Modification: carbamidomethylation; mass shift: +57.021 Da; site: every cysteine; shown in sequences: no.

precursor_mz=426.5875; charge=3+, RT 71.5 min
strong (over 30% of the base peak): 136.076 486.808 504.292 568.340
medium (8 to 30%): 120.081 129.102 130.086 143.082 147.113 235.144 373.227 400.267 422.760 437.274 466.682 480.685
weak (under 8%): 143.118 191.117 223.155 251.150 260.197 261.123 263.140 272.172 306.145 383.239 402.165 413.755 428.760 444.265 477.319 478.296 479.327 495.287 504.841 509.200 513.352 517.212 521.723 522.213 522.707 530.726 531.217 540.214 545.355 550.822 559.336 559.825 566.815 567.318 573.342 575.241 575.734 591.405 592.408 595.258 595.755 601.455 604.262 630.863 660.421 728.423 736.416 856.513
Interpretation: (+43.01)-VYVGRFIPRK
Conf.: highly likely
Chemical formula: C60H96N18O13; Monoisotopic mass: 1276.7404 Da; Explained intensity: 59%; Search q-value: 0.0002; Organism: Trichoplusia ni; Neutral mass: 1276.741 Da; Residues whose order the peaks leave open: G4-R5, P8-R9
Marked peaks: 120.081 [Imm-F], 129.102 [y1-H2O], 130.086 [y1-NH3], 136.076 [Imm-Y], 143.082 [b1], 147.113 [y1], 235.144 [int YV-CO], 263.140 [int YV], 306.145 [b2], 383.239 [y3-NH3], 400.267 [y3], 428.760 [y7-NH3++], 437.274 [y7++], 478.296 [y8-NH3++], 486.808 [y8++], 513.352 [y4], 559.825 [y9-NH3++], 568.340 [y9++], 660.421 [y5], 856.513 [y7-NH3]

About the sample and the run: Species sampled: Trichoplusia ni. Experimental condition: strain: High Five cells; material: purified recombinant human UBR4/KCMF1/CALM1 complex with copurified insect proteins; extract: HisTrap affinity and size-exclusion purification. Proteins were cut into peptides with trypsin. Instrument: Orbitrap Exploris 480, HCD.